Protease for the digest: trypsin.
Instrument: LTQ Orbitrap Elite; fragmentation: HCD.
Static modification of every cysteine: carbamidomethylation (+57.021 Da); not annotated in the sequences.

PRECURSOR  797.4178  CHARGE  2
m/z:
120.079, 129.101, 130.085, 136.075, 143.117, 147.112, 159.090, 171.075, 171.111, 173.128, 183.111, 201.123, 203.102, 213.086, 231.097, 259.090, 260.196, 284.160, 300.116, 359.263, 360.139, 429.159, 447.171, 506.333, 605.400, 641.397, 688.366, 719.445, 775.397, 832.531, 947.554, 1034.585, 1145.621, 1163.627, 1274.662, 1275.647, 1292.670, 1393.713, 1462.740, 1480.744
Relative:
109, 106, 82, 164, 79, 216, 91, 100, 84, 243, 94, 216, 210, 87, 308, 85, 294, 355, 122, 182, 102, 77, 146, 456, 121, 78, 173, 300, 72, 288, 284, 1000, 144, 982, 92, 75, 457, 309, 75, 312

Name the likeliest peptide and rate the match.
{"ISTEESDLNVFVIK": "99%"}

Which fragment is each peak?
y1 (147.112), y2 (260.196), y3 (359.263), y4 (506.333), y5 (605.400), y6 (719.445), y7 (832.531), y8 (947.554), y9 (1034.585), y10 (1163.627), y11 (1292.670), y12 (1393.713), y13 (1480.744), b2 (201.123), y1-H2O (129.101), y1-NH3 (130.085), y10-H2O (1145.621), y11-H2O (1274.662), y11-NH3 (1275.647), y13-H2O (1462.740), b2-H2O (183.111), b3-H2O (284.160), a2 (173.128), int(TE-CO) (203.102), int(TE-H2O) (213.086), int(TE) (231.097), int(EE) (259.090), int(TEE) (360.139), int(STEE) (447.171), Imm-F (120.079)